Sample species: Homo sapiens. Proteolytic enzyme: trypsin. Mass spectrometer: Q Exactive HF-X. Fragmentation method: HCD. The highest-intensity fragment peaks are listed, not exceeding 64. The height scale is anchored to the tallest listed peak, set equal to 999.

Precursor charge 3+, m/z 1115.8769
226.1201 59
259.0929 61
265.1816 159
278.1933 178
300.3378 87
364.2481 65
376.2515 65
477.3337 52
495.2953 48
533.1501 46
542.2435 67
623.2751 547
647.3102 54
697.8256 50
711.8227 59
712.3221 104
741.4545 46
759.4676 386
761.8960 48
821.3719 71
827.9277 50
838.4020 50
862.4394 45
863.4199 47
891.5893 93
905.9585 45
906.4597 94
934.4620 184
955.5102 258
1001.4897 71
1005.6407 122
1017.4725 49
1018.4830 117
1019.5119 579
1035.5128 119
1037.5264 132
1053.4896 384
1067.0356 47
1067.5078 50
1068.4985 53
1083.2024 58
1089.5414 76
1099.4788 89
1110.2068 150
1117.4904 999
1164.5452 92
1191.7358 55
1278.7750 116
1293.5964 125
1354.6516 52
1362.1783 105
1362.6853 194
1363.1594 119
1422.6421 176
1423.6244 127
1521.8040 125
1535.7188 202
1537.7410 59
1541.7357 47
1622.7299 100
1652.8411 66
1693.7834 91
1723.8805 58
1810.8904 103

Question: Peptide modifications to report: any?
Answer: Yes, the peptide carries a heavy SILAC label on R2, phosphorylation on Y17, a SILAC label on K22 and a SILAC label on K29.

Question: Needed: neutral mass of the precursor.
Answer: 3344.609 Da, from (m/z − 1.00728) × 3.

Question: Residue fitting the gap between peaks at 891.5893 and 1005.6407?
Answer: Observed difference: 114.0514. Matching residue: asparagine (N). Residue mass: 114.0429.

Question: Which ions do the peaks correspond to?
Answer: 265.18 = y2 +NK(+4), 364.25 = y3 +V, 477.33 = y4 +L, 759.47 = y7 +PGQ, 891.59 = y8 +K(+4), 1005.64 = y9 +N, 1191.74 = y11 +SV, 1278.78 = y12 +S, 1521.80 = y13 +Y(ph), 1652.84 = y14 +M, 1723.88 = y15 +A, 862.44 = y15++, 1810.89 = y16 +S, 905.96 = y16++, 1362.18 = y24++, 623.28 = b5, 821.37 = b7 +PT, 934.46 = b8 +L, 1035.51 = b9 +T, 1164.55 = b10 +E, 1293.60 = b11 +E, 647.31 = b11++, 1422.64 = b12 +E, 711.82 = b12++, 1535.72 = b13 +I, 1622.73 = b14 +S, 1693.78 = b15 +A, 1018.48 = b9-NH3, 838.40 = b15-H2O++, 906.46 = a8, 1083.20 = parent-H3PO4+++, 1110.21 = parent-NH3+++, 259.09 = int EE, 495.30 = int PGQLV, 533.15 = int SAMY(ph), 1362.69 = y24++ 13C

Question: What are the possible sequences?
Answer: SR(+6)EEDPTLTEEEISAMY(ph)SSVNK(+4)PGQLVNK(+4)
Certainty: firm, 98%
Close rivals: none close